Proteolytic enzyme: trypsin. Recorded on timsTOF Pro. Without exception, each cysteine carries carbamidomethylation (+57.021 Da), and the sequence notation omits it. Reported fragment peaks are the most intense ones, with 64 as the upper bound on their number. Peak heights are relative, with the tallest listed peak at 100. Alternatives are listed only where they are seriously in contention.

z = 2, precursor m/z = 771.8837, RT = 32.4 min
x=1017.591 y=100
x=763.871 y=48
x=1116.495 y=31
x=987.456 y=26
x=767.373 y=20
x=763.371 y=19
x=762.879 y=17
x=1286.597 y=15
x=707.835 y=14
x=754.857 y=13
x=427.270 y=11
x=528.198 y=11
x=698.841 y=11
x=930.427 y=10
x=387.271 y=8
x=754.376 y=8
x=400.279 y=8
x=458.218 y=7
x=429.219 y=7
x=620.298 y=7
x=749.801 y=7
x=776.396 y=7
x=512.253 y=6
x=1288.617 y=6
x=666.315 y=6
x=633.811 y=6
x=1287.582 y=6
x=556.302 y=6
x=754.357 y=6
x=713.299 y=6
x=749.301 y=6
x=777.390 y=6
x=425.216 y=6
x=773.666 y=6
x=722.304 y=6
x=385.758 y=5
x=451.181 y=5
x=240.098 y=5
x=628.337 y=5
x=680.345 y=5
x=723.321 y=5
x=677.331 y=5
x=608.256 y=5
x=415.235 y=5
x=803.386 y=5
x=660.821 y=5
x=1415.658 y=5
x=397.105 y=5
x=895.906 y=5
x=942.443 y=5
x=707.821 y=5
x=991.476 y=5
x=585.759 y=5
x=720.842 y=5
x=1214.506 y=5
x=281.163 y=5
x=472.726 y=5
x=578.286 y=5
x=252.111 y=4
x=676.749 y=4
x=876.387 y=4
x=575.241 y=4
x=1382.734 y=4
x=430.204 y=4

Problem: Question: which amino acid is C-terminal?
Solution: Arginine (R)

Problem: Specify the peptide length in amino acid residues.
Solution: A total of 13 residues.

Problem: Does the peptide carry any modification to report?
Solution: Negative.

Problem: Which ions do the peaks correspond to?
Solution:
620.298: y_5
767.373: y_6
930.427: y_7
987.456: y_8
1116.495: y_9
1286.597: y_11
707.835: y_12++
427.270: b_4
556.302: b_5
776.396: b_7
698.841: y_12-H2O++
762.879: precursor-H2O++
763.371: precursor-NH3++

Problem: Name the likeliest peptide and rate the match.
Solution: {"KQGIEGYFSTQER": "high, 99%"}

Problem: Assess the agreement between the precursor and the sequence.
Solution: m/z calculated: 771.8810. Resulting error: +3.5 ppm.

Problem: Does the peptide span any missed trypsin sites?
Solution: No cut occurred after K1, so the count is 1.

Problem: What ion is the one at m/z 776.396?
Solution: m/z: 776.396 | Ion: b_7 | Description: the first 7 residues (KQGIEGY), charge 1+